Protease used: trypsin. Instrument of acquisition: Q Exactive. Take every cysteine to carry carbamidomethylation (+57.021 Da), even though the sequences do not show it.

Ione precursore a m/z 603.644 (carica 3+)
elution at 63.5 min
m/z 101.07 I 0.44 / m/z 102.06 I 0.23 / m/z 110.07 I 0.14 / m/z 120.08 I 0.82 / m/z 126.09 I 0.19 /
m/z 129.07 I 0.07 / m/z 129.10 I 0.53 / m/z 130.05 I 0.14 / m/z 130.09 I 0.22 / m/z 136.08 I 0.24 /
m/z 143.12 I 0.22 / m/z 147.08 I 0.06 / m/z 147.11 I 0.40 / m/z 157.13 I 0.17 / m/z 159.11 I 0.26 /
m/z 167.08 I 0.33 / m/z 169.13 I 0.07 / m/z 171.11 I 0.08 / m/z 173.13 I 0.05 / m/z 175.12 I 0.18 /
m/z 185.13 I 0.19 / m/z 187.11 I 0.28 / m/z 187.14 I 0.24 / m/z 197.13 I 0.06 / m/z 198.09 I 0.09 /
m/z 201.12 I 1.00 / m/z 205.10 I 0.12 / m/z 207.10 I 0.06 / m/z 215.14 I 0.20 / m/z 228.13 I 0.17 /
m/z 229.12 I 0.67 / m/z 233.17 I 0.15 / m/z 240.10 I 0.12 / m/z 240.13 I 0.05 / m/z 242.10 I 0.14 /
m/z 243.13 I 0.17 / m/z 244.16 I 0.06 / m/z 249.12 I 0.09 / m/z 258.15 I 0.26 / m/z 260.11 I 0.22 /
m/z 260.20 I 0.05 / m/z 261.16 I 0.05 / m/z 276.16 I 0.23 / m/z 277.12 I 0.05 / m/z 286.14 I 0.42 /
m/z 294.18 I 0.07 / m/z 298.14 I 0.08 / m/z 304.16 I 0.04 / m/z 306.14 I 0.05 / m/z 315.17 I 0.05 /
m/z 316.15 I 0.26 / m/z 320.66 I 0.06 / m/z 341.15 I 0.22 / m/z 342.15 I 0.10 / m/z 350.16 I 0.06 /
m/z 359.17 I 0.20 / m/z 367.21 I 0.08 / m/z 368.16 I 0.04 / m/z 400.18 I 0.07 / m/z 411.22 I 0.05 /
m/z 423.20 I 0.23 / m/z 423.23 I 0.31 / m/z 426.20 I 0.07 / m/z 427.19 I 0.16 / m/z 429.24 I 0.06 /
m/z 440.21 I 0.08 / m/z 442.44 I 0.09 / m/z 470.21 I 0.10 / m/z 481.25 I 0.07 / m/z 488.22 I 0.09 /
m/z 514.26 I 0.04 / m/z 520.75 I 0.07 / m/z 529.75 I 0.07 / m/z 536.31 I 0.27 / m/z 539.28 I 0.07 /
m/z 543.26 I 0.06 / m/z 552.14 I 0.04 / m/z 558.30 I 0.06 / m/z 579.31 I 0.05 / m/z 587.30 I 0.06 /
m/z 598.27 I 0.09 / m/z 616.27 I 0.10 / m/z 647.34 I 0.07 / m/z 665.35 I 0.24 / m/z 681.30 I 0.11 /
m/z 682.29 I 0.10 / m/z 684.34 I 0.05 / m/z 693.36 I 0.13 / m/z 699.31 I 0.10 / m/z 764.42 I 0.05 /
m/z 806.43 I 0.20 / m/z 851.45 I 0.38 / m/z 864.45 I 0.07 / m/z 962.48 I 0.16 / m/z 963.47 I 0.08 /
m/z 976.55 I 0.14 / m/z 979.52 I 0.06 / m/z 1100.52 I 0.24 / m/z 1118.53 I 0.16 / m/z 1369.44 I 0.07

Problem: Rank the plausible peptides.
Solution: QMVEQTLQSVELFEK 99%

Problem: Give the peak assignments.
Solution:
147.11	y1
276.16	y2
423.23	y3
536.31	y4
665.35	y5
764.42	y6
851.45	y7
979.52	y8
260.11	b2
359.17	b3
488.22	b4
616.27	b5
129.10	y1-H2O
130.09	y1-NH3
258.15	y2-H2O
647.34	y5-H2O
962.48	y8-NH3
481.25	y8-H2O(2+)
242.10	b2-H2O
342.15	b3-NH3
470.21	b4-H2O
598.27	b5-H2O
699.31	b6-H2O
101.07	a1
298.14	internal SVE-H2O
315.17	internal QSV
316.15	internal SVE
429.24	internal SVEL
102.06	immonium E
120.08	immonium F